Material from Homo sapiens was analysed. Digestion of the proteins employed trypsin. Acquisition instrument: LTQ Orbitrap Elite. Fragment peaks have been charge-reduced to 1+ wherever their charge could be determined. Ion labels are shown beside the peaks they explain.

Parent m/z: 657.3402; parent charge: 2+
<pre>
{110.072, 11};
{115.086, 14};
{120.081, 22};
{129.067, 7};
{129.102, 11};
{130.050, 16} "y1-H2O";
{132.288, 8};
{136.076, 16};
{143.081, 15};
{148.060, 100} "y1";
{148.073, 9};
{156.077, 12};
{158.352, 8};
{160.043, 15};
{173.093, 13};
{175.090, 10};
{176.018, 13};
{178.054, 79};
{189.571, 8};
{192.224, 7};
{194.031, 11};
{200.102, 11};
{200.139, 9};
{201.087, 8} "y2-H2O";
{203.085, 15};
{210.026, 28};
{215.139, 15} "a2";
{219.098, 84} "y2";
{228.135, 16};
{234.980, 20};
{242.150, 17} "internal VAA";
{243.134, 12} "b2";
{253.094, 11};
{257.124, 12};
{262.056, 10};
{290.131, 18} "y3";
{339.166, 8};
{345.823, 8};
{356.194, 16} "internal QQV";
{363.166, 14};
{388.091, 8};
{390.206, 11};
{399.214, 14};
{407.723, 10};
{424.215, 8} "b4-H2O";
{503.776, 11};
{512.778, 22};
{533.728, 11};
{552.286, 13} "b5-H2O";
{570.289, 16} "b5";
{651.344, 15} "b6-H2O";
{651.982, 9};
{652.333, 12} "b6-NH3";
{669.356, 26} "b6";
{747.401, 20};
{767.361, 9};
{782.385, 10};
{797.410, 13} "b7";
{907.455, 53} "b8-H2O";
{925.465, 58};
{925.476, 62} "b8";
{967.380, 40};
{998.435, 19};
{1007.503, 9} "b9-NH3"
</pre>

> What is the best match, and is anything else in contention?
  ELAQQVQQVAAE (99%)

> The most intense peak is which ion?
That's y1 at m/z 148.060, in other words the last residue (E), charge 1+.

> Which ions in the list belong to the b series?
b2, b5, b6, b7 and b8.

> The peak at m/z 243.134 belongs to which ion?
m/z 243.134 represents b2, namely the first 2 residues (EL), charge 1+.